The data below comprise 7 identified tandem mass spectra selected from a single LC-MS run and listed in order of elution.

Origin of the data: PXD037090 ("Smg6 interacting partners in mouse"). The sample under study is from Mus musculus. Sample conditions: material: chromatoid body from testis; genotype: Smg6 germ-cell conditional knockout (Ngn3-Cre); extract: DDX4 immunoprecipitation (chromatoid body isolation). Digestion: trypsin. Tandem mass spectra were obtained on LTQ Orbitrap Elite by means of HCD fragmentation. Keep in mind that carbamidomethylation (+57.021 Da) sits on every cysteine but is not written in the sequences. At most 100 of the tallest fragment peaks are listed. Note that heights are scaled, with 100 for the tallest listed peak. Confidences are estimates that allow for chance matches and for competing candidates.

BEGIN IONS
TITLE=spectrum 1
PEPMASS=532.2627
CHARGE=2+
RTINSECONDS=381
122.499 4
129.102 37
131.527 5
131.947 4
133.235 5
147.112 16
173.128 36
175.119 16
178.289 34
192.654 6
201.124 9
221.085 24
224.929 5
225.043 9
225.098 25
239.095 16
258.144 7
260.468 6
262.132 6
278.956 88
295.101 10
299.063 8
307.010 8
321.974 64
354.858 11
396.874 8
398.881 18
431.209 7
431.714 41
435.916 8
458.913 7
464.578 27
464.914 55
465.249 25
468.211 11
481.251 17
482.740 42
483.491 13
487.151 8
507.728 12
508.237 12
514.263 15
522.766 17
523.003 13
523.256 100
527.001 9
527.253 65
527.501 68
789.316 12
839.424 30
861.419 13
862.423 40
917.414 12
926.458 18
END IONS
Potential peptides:
* HSGAESGYKK (90%)
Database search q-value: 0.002
Observed mass: 1062.511 Da
Peak identities: y1 = 147.112, y8 = 839.424, y9 = 926.458, b2 = 225.098, b8 = 789.316, b9 = 917.414, y1-H2O = 129.102, p-H2O++ = 523.256

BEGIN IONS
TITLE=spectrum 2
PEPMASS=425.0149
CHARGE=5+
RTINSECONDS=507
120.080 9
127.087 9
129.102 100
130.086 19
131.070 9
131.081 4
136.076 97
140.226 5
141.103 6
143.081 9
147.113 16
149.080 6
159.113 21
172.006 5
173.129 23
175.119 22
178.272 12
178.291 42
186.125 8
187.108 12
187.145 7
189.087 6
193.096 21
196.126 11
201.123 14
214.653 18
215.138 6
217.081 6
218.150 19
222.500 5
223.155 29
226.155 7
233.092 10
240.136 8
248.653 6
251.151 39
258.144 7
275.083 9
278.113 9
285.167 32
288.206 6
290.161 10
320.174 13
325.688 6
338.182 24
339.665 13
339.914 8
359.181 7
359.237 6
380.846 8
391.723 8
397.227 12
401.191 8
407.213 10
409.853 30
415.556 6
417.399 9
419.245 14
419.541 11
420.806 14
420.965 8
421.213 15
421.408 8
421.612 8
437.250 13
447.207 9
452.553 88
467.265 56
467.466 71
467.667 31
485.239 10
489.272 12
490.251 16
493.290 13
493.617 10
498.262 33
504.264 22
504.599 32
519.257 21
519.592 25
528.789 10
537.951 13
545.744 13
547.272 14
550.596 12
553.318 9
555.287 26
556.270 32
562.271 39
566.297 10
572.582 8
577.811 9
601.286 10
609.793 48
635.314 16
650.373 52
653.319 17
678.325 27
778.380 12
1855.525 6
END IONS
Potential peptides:
* HISVESLHGNREQSDREK (90%)
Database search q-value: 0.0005
Observed mass: 2120.038 Da
Peak identities: y1 = 147.113, y10++ = 609.793, y11++ = 678.325, y11+++ = 452.553, y12+++ = 490.251, y13++ = 778.380, y13+++ = 519.257, y14+++ = 562.271, b2 = 251.151, b3 = 338.182, b4 = 437.250, b5 = 566.297, b6 = 653.319, y1-H2O = 129.102, y1-NH3 = 130.086, y2-H2O = 258.144, y10-NH3++ = 601.286, b3-H2O = 320.174, b4-H2O = 419.245, b6-H2O = 635.314, a2 = 223.155, p-H2O^5 = 421.408, p-NH3^5 = 421.612, y13+++ iso1 = 519.592

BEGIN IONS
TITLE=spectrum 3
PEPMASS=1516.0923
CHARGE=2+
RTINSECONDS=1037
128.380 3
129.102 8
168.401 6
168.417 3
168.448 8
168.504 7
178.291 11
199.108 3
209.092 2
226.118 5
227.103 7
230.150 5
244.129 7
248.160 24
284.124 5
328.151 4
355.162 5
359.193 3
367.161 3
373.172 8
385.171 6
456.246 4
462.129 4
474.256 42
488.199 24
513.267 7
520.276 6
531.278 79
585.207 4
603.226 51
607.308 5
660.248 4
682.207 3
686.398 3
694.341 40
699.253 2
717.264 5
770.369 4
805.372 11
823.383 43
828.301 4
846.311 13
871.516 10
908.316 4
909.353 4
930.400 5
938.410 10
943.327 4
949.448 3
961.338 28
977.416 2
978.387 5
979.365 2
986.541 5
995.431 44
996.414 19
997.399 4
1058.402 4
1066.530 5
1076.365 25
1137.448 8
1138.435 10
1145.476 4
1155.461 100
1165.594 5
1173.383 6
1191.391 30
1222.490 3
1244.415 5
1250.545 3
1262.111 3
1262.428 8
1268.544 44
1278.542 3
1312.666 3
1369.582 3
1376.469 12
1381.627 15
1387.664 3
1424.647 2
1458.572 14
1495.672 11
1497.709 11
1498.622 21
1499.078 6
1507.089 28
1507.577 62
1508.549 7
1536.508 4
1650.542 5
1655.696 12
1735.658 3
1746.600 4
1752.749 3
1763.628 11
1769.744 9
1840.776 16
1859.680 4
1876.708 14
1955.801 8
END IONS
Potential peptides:
* DKEDDGGEDDDANCNLICGDEYGPETK (99%)
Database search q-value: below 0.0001
Observed mass: 3030.170 Da
Peak identities: y2 = 248.160, y4 = 474.256, y5 = 531.278, y6 = 694.341, y7 = 823.383, y8 = 938.410, y9 = 995.431, y10 = 1155.461, y11 = 1268.544, y12 = 1381.627, y13 = 1495.672, y14 = 1655.696, y15 = 1769.744, y16 = 1840.776, y17 = 1955.801, y26++ = 1458.572, b2 = 244.129, b3 = 373.172, b4 = 488.199, b5 = 603.226, b6 = 660.248, b7 = 717.264, b8 = 846.311, b9 = 961.338, b10 = 1076.365, b11 = 1191.391, b12 = 1262.428, b13 = 1376.469, b14 = 1536.508, b15 = 1650.542, b16 = 1763.628, b17 = 1876.708, y1-H2O = 129.102, y2-H2O = 230.150, y3-H2O = 359.193, y4-H2O = 456.246, y5-H2O = 513.267, y7-H2O = 805.372, y9-H2O = 977.416, y10-H2O = 1137.448, y10-NH3 = 1138.435, y11-H2O = 1250.545, b2-H2O = 226.118, b2-NH3 = 227.103, b3-H2O = 355.162, b7-H2O = 699.253, b8-H2O = 828.301, b9-H2O = 943.327, b11-H2O = 1173.383, b12-H2O = 1244.415, b16-NH3 = 1746.600, b17-NH3 = 1859.680, p-H2O++ = 1507.089, p-NH3++ = 1507.577, int GPE = 284.124, int PET = 328.151, int GPET = 385.171, int CGDE = 462.129

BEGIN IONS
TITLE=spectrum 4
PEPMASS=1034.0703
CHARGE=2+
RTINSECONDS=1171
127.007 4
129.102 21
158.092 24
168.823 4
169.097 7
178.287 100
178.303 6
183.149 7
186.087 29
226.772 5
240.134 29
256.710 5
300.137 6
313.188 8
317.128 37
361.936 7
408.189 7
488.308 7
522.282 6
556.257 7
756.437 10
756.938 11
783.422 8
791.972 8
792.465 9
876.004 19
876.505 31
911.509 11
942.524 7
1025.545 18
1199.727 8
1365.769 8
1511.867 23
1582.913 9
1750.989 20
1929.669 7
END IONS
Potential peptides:
* NAMPAAPSKDQVQLKDLLK (90%)
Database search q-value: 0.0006
Observed mass: 2066.126 Da
Peak identities: y4 = 488.308, y13 = 1511.867, y13++ = 756.437, y14 = 1582.913, y14++ = 791.972, y16 = 1750.989, y16++ = 876.004, b2 = 186.087, b3 = 317.128, b6 = 556.257, y1-H2O = 129.102, a2 = 158.092, p-NH3++ = 1025.545, int PAA = 240.134, int AMP = 300.137, int PSK = 313.188, y13++ iso1 = 756.938, y16++ iso1 = 876.505

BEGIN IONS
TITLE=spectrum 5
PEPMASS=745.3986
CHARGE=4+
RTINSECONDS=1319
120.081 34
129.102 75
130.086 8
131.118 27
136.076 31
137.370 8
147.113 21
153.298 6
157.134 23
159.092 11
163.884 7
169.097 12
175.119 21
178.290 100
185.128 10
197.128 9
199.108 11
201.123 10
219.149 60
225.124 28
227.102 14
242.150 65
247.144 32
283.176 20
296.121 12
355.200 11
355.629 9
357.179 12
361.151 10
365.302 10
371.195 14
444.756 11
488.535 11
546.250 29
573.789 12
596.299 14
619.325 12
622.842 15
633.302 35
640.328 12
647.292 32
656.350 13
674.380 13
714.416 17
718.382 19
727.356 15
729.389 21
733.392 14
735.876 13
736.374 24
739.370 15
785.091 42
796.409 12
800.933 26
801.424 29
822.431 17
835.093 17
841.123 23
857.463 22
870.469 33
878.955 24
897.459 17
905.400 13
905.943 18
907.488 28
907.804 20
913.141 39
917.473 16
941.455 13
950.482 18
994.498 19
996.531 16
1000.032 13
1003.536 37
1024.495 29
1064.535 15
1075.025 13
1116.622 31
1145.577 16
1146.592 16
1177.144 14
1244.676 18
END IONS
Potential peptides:
* LQESPAPEKGEVLGDALQLDTLKQEAAK (99%)
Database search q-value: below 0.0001
Observed mass: 2977.565 Da
Peak identities: y1 = 147.113, y6 = 674.380, y8++ = 444.756, y9 = 1003.536, y10 = 1116.622, y11 = 1244.676, y11++ = 622.842, y15++ = 800.933, y16++ = 857.463, y19++ = 1000.032, y22++ = 1177.144, y22+++ = 785.091, y24+++ = 841.123, y26+++ = 913.141, b2 = 242.150, b3 = 371.195, b14++ = 718.382, b25+++ = 897.459, y1-H2O = 129.102, y1-NH3 = 130.086, y2-NH3 = 201.123, b2-NH3 = 225.124, int PEKGEV = 640.328

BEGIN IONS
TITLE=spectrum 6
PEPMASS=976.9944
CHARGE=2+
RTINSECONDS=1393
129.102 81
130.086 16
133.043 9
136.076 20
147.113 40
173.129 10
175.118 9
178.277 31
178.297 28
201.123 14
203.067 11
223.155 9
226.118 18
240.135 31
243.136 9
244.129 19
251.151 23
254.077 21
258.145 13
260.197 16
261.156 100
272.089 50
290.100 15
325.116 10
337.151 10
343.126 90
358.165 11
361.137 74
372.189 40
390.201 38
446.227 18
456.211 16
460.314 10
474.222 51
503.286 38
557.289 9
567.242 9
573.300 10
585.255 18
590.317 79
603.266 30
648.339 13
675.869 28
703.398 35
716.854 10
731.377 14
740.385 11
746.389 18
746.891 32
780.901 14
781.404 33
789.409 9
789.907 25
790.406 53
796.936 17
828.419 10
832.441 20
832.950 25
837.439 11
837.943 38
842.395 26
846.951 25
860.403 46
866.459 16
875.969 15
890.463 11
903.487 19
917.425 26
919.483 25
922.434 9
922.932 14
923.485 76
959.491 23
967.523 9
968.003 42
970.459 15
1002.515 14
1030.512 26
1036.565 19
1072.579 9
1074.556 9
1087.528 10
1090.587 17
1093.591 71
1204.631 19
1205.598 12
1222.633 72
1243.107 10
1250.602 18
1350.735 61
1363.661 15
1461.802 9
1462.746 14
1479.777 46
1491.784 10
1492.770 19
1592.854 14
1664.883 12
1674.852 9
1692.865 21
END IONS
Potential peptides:
* DSSALEKEGIGYLSLENK (99%)
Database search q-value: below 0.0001
Observed mass: 1951.974 Da
Peak identities: y1 = 147.113, y2 = 261.156, y3 = 390.201, y4 = 503.286, y5 = 590.317, y6 = 703.398, y7 = 866.459, y8 = 923.485, y9 = 1036.565, y10 = 1093.591, y11 = 1222.633, y12 = 1350.735, y12++ = 675.869, y13 = 1479.777, y13++ = 740.385, y14 = 1592.854, y14++ = 796.936, y15++ = 832.441, y16++ = 875.969, y17++ = 919.483, b2 = 203.067, b3 = 290.100, b4 = 361.137, b5 = 474.222, b6 = 603.266, b8 = 860.403, b9 = 917.425, b10 = 1030.512, b11 = 1087.528, b12 = 1250.602, b13 = 1363.661, y1-H2O = 129.102, y1-NH3 = 130.086, y2-NH3 = 244.129, y3-H2O = 372.189, y11-H2O = 1204.631, y11-NH3 = 1205.598, y13-NH3 = 1462.746, y13-H2O++ = 731.377, b3-H2O = 272.089, b4-H2O = 343.126, b5-H2O = 456.211, b6-H2O = 585.255, b8-H2O = 842.395, b14-H2O++ = 716.854, a5 = 446.227, a10 = 1002.515, p-H2O++ = 968.003, int LS-CO = 173.129, int LS = 201.123, int EK-H2O = 240.135, int LE = 243.136, int EK = 258.145, Y immonium = 136.076, y15++ iso1 = 832.950

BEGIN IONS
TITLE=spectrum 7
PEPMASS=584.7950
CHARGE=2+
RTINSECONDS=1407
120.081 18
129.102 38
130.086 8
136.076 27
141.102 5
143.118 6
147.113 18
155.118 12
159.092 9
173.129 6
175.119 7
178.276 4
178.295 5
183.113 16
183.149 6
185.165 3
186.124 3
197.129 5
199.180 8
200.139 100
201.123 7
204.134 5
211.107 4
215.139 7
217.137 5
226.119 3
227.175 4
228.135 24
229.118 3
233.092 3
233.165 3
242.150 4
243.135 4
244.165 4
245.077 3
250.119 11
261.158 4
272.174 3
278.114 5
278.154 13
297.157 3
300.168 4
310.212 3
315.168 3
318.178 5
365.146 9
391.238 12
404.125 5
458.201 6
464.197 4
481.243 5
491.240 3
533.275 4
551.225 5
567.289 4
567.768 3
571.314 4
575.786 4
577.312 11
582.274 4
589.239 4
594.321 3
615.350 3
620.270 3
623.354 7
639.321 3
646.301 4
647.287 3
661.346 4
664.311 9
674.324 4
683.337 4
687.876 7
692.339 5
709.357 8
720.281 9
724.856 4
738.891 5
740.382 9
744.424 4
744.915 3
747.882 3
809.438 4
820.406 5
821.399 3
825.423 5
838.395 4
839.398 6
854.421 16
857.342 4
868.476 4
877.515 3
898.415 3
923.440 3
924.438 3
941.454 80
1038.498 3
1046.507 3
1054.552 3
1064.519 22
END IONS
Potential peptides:
* NLSNYWLMK (99%)
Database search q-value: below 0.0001
Observed mass: 1167.575 Da
Peak identities: y1 = 147.113, y2 = 278.154, y3 = 391.238, y4 = 577.312, y5 = 740.382, y6 = 854.421, y7 = 941.454, y8 = 1054.552, b2 = 228.135, b3 = 315.168, y1-H2O = 129.102, y1-NH3 = 130.086, y7-H2O = 923.440, y7-NH3 = 924.438, b2-NH3 = 211.107, b3-H2O = 297.157, a2 = 200.139, p-H2O++ = 575.786, int LS-CO = 173.129, int LS-H2O = 183.113, int LS = 201.123, int NY-CO = 250.119, int NY = 278.114, int SNY = 365.146, int NYW = 464.197, int SNYW = 551.225, Y immonium = 136.076, W immonium = 159.092